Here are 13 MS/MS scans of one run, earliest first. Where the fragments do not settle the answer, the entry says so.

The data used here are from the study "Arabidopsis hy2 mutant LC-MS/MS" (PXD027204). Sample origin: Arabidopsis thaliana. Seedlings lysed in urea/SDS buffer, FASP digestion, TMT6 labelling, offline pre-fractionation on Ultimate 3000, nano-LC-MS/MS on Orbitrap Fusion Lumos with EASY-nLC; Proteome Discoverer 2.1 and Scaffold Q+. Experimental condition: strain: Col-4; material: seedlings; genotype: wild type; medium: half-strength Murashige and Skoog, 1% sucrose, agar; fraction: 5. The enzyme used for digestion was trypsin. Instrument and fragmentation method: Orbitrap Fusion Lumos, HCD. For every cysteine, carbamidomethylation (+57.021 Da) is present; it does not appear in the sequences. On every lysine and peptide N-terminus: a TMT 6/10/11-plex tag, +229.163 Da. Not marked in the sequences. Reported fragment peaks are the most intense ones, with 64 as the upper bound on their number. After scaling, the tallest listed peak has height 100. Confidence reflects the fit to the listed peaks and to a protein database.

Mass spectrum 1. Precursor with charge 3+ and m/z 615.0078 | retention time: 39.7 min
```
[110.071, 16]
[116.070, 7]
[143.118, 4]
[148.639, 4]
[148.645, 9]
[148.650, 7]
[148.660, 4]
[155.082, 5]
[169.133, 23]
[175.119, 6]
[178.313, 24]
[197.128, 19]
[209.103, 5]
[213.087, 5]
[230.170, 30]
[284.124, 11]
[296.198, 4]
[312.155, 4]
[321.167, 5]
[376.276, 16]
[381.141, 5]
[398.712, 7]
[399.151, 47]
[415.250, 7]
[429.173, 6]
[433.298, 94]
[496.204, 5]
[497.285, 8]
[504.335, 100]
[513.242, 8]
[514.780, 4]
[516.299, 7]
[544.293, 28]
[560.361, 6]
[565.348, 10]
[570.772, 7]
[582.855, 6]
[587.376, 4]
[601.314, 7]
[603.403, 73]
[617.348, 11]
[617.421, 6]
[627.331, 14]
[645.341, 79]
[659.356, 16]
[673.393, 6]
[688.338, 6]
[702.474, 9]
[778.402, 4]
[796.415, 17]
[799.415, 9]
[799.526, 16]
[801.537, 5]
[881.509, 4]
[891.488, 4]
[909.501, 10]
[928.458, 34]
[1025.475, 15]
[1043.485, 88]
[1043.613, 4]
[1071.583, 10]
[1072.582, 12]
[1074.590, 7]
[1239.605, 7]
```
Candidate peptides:
- GQETPGEDPVVAGK isolated at M+1, probability 99%
Modifications: only the fixed ones
Bond coverage: 11 of 13
Peaks accounted for:
155.08 internal-PG
169.13 internal-PV-CO
197.13 internal-PV
213.09 internal-DP
230.17 cleaved tag
284.12 internal-PGE
296.20 internal-PVV
312.16 internal-DPV
376.28 y1
399.15 internal-PGED
415.25 b2
433.30 y2
496.20 internal-PGEDP
504.34 y3
516.30 a3
544.29 b3
603.40 y4
617.35 a4
627.33 b4-H2O
645.34 b4
702.47 y5
799.42 b6
799.53 y6
928.46 b7
1025.48 b8-H2O
1043.49 b8
1239.61 b10

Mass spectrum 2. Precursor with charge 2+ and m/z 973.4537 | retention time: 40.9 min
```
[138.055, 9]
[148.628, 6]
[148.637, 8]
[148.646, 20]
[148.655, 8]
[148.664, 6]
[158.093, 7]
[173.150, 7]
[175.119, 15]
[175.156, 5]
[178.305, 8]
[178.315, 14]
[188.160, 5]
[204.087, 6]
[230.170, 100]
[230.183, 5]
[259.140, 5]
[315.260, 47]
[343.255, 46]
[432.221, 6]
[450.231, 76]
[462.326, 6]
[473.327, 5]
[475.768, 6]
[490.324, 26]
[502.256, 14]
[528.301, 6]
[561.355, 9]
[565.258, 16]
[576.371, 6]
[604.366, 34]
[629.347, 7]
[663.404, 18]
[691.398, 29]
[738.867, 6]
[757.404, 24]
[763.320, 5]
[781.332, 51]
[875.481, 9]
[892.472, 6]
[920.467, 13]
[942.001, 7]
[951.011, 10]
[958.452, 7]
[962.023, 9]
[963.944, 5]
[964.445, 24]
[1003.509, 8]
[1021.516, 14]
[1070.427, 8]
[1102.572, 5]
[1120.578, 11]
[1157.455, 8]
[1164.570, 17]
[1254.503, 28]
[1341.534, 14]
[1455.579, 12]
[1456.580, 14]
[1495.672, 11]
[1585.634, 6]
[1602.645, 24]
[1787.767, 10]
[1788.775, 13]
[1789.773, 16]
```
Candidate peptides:
- IFNSPSSSDSEDSSTR isolated at M+1, probability 99%
Modifications: only the fixed ones
Bond coverage: 10 of 15
Peaks accounted for:
158.09 y1-NH3
175.12 y1
230.17 cleaved tag
259.14 y2-NH3
315.26 a1
343.26 b1
432.22 y4-H2O
450.23 y4
462.33 a2
490.32 b2
565.26 y5
576.37 a3
604.37 b3
663.40 a4
691.40 b4
763.32 y7-H2O
781.33 y7
875.48 b6
963.94 precursor-H2O^2
964.45 precursor-NH3^2
1070.43 y10
1157.46 y11
1164.57 b9
1254.50 y12
1341.53 y13
1455.58 y14
1456.58 y14 iso1
1495.67 b12
1585.63 y15-NH3
1602.65 y15

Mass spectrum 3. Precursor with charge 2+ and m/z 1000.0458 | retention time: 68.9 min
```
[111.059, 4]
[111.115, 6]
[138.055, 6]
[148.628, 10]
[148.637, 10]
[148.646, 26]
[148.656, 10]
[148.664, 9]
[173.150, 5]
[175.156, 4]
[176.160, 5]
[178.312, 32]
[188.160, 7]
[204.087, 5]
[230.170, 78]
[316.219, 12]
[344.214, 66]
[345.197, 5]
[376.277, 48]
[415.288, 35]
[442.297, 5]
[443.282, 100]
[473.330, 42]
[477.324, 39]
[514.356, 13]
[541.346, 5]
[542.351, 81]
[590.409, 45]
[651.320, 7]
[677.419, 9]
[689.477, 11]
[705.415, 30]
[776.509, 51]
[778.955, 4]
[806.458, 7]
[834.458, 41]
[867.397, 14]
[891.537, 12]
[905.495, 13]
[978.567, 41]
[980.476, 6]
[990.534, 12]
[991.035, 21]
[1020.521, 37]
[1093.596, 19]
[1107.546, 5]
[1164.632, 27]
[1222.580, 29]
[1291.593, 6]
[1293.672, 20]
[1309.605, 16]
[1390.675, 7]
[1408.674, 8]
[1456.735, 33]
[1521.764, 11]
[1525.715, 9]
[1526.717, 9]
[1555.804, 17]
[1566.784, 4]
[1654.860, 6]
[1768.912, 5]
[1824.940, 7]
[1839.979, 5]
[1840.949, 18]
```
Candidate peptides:
- NVVYEADSDSVLTK isolated at M+1, probability 99%
Modifications: only the fixed ones
Bond coverage: 13 of 13
Peaks accounted for:
230.17 cleaved tag
316.22 a1
344.21 b1
376.28 y1
415.29 a2
443.28 b2
477.32 y2
514.36 a3
542.35 b3
590.41 y3
677.42 a4
689.48 y4
705.42 b4
776.51 y5
806.46 a5
834.46 b5
891.54 y6
905.50 b6
978.57 y7
990.53 precursor-H2O^2
991.04 precursor-NH3^2
1020.52 b7
1093.60 y8
1107.55 b8
1164.63 y9
1222.58 b9
1291.59 b10-H2O
1293.67 y10
1309.61 b10
1390.68 b11-H2O
1408.67 b11
1456.74 y11
1521.76 b12
1555.80 y12

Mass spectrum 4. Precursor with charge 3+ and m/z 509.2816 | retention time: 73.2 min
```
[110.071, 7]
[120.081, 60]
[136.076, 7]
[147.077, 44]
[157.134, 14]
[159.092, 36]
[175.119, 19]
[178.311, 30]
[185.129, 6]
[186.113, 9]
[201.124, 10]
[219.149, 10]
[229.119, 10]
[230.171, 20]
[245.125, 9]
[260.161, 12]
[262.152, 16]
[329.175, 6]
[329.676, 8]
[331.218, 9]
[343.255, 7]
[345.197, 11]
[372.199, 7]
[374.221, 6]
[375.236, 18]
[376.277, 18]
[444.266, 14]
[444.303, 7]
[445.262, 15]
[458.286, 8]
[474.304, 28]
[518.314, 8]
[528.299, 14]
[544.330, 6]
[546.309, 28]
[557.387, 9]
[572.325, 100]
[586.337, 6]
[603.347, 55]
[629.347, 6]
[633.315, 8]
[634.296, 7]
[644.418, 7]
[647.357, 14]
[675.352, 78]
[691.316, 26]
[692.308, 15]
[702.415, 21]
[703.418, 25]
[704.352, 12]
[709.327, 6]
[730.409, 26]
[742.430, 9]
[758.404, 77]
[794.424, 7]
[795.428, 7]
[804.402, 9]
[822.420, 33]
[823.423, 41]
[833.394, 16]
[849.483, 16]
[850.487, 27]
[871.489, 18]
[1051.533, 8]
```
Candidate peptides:
- TNTEFVEVLSR isolated at M+2, probability 99%
Modifications: only the fixed ones
Bond coverage: 10 of 10
Peaks accounted for:
120.08 F immonium
175.12 y1
230.17 cleaved tag
245.13 y2-NH3
262.15 y2
331.22 b1
375.24 y3
445.26 b2
474.30 y4
518.31 a3
528.30 b3-H2O
546.31 b3
603.35 y5
647.36 a4
675.35 b4
702.42 y6
703.42 y6 iso1
794.42 a5
795.43 a5 iso1
804.40 b5-H2O
822.42 b5
823.42 b5 iso1
849.48 y7
850.49 y7 iso1

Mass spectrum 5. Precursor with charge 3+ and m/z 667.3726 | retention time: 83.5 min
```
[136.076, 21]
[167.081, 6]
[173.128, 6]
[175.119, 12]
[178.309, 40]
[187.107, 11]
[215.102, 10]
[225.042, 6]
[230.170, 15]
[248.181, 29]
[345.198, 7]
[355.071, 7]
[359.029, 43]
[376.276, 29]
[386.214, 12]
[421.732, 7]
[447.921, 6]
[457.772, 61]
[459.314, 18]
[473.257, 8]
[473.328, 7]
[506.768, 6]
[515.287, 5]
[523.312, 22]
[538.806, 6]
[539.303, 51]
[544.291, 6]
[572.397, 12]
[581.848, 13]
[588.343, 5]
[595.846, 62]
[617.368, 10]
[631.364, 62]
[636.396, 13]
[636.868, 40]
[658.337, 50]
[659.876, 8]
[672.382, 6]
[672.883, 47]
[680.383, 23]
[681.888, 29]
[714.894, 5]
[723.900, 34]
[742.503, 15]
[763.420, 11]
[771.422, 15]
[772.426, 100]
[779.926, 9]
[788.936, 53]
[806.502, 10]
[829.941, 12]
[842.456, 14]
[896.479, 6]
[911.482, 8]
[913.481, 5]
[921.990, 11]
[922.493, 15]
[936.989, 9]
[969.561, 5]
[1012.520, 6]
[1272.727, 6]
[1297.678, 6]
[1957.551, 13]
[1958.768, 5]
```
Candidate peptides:
- AGDANIASTYGLLM(ox)K isolated at M+1, probability 99%
Modifications: oxidation on M14
Bond coverage: 10 of 14
Peaks accounted for:
136.08 Y immonium
230.17 cleaved tag
376.28 y1
459.31 y2-CH4SO
473.26 b3
523.31 y2
544.29 b4
572.40 y3-CH4SO
636.40 y3
658.34 b5
742.50 y5-CH4SO
771.42 b6
772.43 b6 iso1
806.50 y5
842.46 b7
911.48 b8-H2O
969.56 y6
1012.52 b9-H2O

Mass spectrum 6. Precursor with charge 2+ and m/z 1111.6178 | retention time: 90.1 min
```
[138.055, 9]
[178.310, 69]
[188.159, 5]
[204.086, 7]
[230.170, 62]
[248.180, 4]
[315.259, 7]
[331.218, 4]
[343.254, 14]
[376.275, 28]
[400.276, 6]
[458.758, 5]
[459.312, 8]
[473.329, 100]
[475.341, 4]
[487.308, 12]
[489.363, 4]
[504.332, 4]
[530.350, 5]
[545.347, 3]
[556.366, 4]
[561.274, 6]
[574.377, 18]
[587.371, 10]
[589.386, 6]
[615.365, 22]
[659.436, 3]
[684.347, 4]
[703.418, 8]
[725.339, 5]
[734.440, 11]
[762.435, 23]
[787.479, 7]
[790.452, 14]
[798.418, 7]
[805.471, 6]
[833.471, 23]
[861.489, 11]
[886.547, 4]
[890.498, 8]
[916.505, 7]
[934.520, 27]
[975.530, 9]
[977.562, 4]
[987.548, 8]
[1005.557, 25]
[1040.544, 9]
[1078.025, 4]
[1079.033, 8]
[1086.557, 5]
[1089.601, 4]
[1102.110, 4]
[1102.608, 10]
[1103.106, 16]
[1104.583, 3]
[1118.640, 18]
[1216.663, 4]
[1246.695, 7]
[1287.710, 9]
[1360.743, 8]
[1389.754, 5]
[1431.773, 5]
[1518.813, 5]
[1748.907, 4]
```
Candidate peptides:
- LGSQFATAIQNASETPK isolated at M+1, probability 99%
Modifications: only the fixed ones
Bond coverage: 16 of 16
Peaks accounted for:
230.17 cleaved tag
315.26 a1
343.25 b1
376.28 y1
400.28 b2
459.31 a3
473.33 y2
487.31 b3
556.37 y3-H2O
574.38 y3
587.37 a4
615.37 b4
703.42 y4
734.44 a5
762.44 b5
790.45 y5
805.47 a6
833.47 b6
861.49 y6
916.51 b7-H2O
934.52 b7
975.53 y7
977.56 a8
987.55 b8-H2O
1005.56 b8
1086.56 y8-NH3
1102.11 precursor-H2O^2
1102.61 precursor-NH3^2
1103.11 precursor-NH3^2 iso1
1118.64 b9
1216.66 y9
1246.70 b10
1287.71 y10
1360.74 b11
1431.77 b12
1518.81 b13
1748.91 b15

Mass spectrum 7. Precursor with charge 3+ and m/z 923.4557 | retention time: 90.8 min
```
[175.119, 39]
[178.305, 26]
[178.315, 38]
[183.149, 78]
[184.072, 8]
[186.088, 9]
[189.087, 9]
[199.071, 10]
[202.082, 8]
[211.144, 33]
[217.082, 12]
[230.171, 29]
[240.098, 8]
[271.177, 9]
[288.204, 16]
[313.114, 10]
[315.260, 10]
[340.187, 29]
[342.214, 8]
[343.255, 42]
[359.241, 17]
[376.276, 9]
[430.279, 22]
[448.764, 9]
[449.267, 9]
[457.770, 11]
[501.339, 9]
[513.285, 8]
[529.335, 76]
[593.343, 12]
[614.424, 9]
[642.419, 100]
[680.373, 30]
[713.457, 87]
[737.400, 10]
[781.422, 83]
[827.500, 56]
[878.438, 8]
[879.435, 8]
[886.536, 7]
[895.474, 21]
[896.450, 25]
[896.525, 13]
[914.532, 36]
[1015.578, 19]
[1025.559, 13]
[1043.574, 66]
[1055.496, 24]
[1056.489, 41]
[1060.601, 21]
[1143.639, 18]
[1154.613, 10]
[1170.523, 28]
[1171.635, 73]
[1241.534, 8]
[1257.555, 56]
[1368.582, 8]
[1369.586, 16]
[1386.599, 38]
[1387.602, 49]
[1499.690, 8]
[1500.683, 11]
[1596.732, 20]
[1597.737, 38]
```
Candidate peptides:
- LWLANSEQPIESNCN(deam)TSYAALR isolated at M+1, probability 55%
- LWLANSEQPIESN(deam)CNTSYAALR isolated at M+1, probability 35%
Peaks accounted for, taking the likeliest candidate:
175.12 y1
183.15 internal-PI-CO
184.07 internal-NS-H2O
186.09 internal-AN
189.09 internal-TS
199.07 internal-SE-H2O
202.08 internal-NS
211.14 internal-PI
217.08 internal-SE
230.17 cleaved tag
271.18 y2-NH3
288.20 y2
315.26 a1
340.19 internal-PIE
342.21 y3-NH3
343.26 b1
359.24 y3
430.28 y4
501.34 a2
529.34 b2
593.34 y5
614.42 a3
642.42 b3
680.37 y6
713.46 b4
781.42 y7
827.50 b5
878.44 y8-H2O
879.44 y8-H2O iso1
886.54 a6
896.45 y8
896.53 b6-H2O
914.53 b6
1015.58 a7
1025.56 b7-H2O
1043.57 b7
1056.49 y9
1143.64 a8
1154.61 b8-NH3
1170.52 y10
1171.64 b8
1257.56 y11
1368.58 y12-H2O
1369.59 y12-H2O iso1
1386.60 y12
1387.60 y12 iso1
1499.69 y13
1500.68 y13 iso1
1596.73 y14
1597.74 y14 iso1

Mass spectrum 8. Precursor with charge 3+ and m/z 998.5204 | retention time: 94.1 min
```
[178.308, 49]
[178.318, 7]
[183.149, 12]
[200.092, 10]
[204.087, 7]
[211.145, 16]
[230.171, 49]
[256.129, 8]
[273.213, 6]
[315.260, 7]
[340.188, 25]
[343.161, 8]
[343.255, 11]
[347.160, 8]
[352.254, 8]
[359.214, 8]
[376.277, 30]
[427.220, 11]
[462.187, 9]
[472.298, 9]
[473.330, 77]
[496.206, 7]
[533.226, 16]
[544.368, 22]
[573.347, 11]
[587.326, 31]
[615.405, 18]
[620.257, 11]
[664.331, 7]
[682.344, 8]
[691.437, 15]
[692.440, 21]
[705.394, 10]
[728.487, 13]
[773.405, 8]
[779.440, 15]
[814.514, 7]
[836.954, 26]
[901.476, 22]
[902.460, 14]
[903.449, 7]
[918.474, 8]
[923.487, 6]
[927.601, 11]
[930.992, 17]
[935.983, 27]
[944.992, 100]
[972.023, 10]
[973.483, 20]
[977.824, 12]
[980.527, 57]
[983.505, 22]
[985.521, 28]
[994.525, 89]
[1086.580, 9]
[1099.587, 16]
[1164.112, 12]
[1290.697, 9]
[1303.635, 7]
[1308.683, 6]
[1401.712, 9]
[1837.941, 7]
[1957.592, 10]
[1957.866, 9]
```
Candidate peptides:
- EIDWEALNKDESVPLESTATVST isolated at M+1, probability 99%
Modifications: only the fixed ones
Bond coverage: 13 of 22
Peaks accounted for:
230.17 cleaved tag
340.19 internal-PLE
359.21 b1
427.22 internal-PLES
472.30 b2
587.33 b3
773.41 b4
779.44 b9^2
836.95 b10^2
901.48 b11^2
935.98 b12-H2O^2
944.99 b12^2
973.48 b6
985.52 b13-H2O^2
994.53 b13^2
1086.58 b7
1099.59 b15^2
1164.11 b16^2

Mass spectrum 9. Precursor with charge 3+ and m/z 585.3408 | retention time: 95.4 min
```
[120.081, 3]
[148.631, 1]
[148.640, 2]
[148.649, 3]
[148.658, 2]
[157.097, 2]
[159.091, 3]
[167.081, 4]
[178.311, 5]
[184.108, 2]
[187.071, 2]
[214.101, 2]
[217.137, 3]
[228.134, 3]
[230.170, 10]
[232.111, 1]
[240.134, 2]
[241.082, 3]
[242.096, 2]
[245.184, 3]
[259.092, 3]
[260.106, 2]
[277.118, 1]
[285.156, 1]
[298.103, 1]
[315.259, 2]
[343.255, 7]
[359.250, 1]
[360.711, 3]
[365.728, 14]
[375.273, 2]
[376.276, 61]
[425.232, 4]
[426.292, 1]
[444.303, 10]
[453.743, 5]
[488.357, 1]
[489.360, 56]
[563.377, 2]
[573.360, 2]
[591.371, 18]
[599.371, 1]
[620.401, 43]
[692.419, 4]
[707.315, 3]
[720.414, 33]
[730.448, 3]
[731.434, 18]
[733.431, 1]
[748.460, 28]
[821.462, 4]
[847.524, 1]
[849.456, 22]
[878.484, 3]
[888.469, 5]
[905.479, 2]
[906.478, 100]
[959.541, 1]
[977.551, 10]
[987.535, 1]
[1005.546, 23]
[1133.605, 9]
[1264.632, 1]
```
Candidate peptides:
- LTFEEGVQMLK isolated at M+1, probability 99%
Modifications: only the fixed ones
Bond coverage: 10 of 10
Peaks accounted for:
120.08 F immonium
157.10 internal-GV
187.07 internal-EG
228.13 internal-VQ
230.17 cleaved tag
232.11 internal-QM-CO
241.08 internal-EE-H2O
245.18 y2^2
259.09 internal-EE
260.11 internal-QM
277.12 internal-FE
285.16 internal-GVQ
315.26 a1
343.26 b1
359.25 y1-NH3
376.28 y1
426.29 b2-H2O
444.30 b2
489.36 y2
563.38 a3
573.36 b3-H2O
591.37 b3
620.40 y3
692.42 a4
720.41 b4
730.45 y4-H2O
731.43 y4-NH3
748.46 y4
821.46 a5
847.52 y5
849.46 b5
878.48 a6
888.47 b6-H2O
906.48 b6
977.55 a7
987.54 b7-H2O
1005.55 b7
1133.61 b8

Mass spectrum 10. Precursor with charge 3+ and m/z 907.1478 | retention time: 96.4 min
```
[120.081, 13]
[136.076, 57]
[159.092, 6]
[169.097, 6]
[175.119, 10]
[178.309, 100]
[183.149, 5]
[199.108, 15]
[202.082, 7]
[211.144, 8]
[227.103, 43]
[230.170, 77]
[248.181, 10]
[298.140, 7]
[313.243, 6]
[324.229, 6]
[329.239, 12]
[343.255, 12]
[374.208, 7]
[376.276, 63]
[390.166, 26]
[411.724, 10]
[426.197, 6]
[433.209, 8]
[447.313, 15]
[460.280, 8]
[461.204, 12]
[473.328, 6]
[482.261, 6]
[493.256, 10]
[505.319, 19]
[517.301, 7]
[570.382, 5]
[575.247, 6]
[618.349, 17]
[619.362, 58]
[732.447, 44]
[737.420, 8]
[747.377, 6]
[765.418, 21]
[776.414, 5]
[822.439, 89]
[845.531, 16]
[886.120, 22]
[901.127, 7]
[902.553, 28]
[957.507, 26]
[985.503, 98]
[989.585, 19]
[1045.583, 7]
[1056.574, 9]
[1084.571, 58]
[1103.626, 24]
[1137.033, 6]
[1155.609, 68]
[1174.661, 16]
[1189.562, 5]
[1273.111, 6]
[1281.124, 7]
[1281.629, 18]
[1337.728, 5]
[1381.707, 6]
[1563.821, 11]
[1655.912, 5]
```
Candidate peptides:
- VMGTFGYVAPEYANSGLLNEK isolated at M+1, probability 99%
Modifications: only the fixed ones
Bond coverage: 19 of 20
Peaks accounted for:
120.08 F immonium
136.08 Y immonium
169.10 internal-AP
199.11 internal-PE-CO
202.08 internal-NS
227.10 internal-PE
230.17 cleaved tag
298.14 internal-APE
329.24 b1
376.28 y1
390.17 internal-PEY
460.28 b2
461.20 internal-APEY
505.32 y2
517.30 b3
575.25 internal-PEYAN
618.35 b4
619.36 y3
732.45 y4
737.42 a5
765.42 b5
822.44 b6
845.53 y5
902.55 y6
957.51 a7
985.50 b7
989.59 y7
1056.57 a8
1084.57 b8
1103.63 y8
1155.61 b9
1174.66 y9
1337.73 y10
1381.71 b11
1563.82 y12

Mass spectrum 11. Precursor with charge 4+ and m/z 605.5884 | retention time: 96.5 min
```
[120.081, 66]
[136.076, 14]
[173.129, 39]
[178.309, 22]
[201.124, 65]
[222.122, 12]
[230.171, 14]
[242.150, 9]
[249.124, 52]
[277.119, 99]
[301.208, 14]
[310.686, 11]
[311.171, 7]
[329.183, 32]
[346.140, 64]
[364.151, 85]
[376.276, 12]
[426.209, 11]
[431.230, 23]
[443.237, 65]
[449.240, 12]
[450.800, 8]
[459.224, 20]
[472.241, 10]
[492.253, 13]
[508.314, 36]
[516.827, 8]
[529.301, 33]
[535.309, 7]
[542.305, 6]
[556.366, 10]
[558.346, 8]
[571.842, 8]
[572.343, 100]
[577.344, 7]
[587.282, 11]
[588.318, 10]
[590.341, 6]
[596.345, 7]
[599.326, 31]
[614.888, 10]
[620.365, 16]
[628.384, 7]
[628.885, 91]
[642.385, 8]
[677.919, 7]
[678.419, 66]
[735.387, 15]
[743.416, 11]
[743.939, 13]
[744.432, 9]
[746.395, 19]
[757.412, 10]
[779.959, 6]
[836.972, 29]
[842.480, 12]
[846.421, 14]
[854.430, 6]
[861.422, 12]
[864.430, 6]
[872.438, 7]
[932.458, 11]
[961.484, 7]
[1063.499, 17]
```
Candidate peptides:
- KEAIDQIVMADFGVPGNR isolated at M+1, probability 99%
Modifications: only the fixed ones
Bond coverage: 11 of 17
Peaks accounted for:
120.08 F immonium
222.12 y4^2
230.17 cleaved tag
242.15 internal-QI
311.17 internal-GVPG
426.21 y4-NH3
443.24 y4
450.80 b4^2
508.31 b5^2
542.31 y5
572.34 b6^2
599.33 y6
628.89 b7^2
678.42 b8^2
743.94 b9^2
746.40 y7
836.97 b11^2
861.42 y8
932.46 y9
1063.50 y10

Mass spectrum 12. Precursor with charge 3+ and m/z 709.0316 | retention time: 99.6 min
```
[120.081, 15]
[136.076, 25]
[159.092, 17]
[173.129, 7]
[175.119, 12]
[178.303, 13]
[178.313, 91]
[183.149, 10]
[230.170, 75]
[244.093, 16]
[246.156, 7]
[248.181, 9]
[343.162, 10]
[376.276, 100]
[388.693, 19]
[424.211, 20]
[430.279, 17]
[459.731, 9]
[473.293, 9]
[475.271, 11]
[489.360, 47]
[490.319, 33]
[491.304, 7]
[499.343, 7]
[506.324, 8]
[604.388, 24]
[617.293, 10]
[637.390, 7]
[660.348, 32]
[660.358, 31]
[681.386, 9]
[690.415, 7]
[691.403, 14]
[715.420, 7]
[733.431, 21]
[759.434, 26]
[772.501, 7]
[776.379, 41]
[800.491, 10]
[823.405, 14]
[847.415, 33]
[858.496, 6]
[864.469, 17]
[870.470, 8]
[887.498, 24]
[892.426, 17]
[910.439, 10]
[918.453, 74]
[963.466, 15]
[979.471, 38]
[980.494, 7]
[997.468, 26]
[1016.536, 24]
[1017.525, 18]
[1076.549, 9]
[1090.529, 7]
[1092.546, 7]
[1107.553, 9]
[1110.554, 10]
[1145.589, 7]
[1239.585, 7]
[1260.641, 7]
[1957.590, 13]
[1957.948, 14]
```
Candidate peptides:
- SASWDAAVQDMEDLK isolated at M+1, probability 99%
Modifications: only the fixed ones
Bond coverage: 11 of 14
Peaks accounted for:
159.09 W immonium
230.17 cleaved tag
343.16 internal-VQD
376.28 y1
475.27 b3
489.36 y2
604.39 y3
715.42 y4-H2O
733.43 y4
776.38 b5
847.42 b6
864.47 y5
918.45 b7
1017.53 b8
1090.53 y7-NH3
1107.55 y7
1145.59 b9
1260.64 y9-NH3

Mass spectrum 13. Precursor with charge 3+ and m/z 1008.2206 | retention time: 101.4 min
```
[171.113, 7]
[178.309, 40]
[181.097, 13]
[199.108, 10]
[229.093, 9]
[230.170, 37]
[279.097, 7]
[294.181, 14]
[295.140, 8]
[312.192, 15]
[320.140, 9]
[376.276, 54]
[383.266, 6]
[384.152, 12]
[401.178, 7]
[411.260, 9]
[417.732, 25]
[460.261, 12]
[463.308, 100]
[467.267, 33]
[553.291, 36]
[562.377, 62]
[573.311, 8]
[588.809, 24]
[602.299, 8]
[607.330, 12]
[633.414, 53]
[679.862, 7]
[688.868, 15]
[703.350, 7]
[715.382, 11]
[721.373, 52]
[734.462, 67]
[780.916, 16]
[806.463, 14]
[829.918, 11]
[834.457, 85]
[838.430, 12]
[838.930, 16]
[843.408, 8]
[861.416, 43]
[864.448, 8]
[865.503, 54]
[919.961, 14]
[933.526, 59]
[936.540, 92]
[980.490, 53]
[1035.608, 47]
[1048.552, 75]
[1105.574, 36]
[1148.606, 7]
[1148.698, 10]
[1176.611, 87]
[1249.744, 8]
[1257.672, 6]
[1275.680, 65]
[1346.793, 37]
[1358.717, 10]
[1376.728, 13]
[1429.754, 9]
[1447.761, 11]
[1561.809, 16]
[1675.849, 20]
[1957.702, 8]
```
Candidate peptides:
- TEFNLVDGAVTANNPTLVAMTAVSK isolated at M+1, probability 99%
Modifications: only the fixed ones
Bond coverage: 23 of 24
Peaks accounted for:
171.11 internal-AV
181.10 internal-PT-H2O
199.11 internal-PT
229.09 internal-NN
230.17 cleaved tag
294.18 internal-PTL-H2O
312.19 internal-PTL
376.28 y1
401.18 internal-TANN
411.26 internal-PTLV
460.26 b2
463.31 y2
562.38 y3
607.33 b3
633.41 y4
721.37 b4
734.46 y5
806.46 a5
834.46 b5
865.50 y6
933.53 b6
936.54 y7
1035.61 y8
1048.55 b7
1105.57 b8
1148.70 y9
1176.61 b9
1249.74 y10
1257.67 b10-H2O
1275.68 b10
1346.79 y11
1358.72 b11-H2O
1376.73 b11
1429.75 b12-H2O
1447.76 b12
1561.81 b13
1675.85 b14